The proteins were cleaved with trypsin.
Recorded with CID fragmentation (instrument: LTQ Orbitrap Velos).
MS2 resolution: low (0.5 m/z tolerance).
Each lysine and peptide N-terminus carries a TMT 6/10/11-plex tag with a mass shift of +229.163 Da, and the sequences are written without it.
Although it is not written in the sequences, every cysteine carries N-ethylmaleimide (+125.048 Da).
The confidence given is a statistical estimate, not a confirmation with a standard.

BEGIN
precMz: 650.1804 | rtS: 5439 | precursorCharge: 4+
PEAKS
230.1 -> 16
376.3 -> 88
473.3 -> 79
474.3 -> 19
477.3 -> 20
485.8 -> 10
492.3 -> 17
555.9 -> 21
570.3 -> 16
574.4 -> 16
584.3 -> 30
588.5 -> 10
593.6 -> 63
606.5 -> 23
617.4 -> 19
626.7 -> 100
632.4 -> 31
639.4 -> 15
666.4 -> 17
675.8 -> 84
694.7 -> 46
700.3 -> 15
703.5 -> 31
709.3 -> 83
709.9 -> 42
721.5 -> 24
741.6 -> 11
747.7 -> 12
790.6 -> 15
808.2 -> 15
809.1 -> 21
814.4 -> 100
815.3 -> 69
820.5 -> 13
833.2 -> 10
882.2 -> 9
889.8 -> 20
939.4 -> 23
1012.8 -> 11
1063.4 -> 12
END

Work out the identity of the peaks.
  626.7 b12 3+
  376.3 y1
  675.8 b13 3+
  709.3 b14 3+
  473.3 y2
  593.6 b11 3+
  709.9 y14 3+
  584.3 b3
  721.5 y4
  939.4 b12 2+
  555.9 b10 3+
  889.8 b11 2+
  474.3 y2 13C
  574.4 y3
  820.5 y5
  1063.4 b14 2+
  747.7 y15 3+
  741.6 b15 3+ or y15-H2O 3+
  1012.8 b13 2+
  485.8 b8 3+
  833.2 b10 2+

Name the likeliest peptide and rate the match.
QILLPFRKPLIVFTPK
Match probability: 0.99
Other contenders: none

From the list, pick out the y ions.
y1, y2, y3, y4, y5, y14 and y15.

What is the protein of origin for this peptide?
2-oxoglutarate dehydrogenase complex component E1 (Ogdh, Q60597), residues 845 to 860 (shared; other genes: 1).

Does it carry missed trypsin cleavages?
1, located after R7.

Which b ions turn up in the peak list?
b3, b8, b10, b11, b12, b13 and b14.